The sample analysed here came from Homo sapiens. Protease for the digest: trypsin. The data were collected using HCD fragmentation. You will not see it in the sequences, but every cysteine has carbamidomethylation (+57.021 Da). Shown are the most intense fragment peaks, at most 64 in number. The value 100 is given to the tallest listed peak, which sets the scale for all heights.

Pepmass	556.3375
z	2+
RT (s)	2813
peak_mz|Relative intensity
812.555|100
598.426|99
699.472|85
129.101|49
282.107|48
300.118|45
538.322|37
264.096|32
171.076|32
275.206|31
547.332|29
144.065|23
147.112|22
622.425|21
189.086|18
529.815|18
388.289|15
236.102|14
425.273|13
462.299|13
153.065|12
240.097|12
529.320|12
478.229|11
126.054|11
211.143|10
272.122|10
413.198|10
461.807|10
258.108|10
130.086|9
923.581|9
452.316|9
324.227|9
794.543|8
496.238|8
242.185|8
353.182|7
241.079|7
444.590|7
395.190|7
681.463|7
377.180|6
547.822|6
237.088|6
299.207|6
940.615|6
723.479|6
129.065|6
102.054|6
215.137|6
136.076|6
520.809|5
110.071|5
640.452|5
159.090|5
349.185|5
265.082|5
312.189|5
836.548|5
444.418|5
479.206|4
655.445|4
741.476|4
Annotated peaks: 147.112 is y(1) +K, 275.206 is y(2) +K, 388.289 is y(3) +I, 598.426 is y(5) +PL, 699.472 is y(6) +T, 812.555 is y(7) +L, 940.615 is y(8) +Q, 300.118 is b(2) +[Acetyl]-EQ, 413.198 is b(3) +L, 129.101 is y(1)-H2O, 130.086 is y(1)-NH3, 681.463 is y(6)-H2O, 794.543 is y(7)-H2O, 923.581 is y(8)-NH3, 461.807 is y(8)-H2O²⁺, 462.299 is y(8)-NH3²⁺, 282.107 is b(2)-H2O, 395.190 is b(3)-H2O, 496.238 is b(4)-H2O, 144.065 is a(1), 272.122 is a(2), 547.332 is parent-H2O²⁺, 547.822 is parent-NH3²⁺, 211.143 is int. PL, 215.137 is int. LT, 242.185 is int. IK, 312.189 is int. LTP, 324.227 is int. PLI, 425.273 is int. LTPL, 102.054 is imm. E
Peptide: [Acetyl]-EQLTPLIKK (confident)
Monoisotopic mass: 1110.6649 Da | Bonds covered: 7 of 8 | Organism: Homo sapiens | Precursor neutral mass: 1110.660 Da | Residues whose order the peaks leave open: P5-L6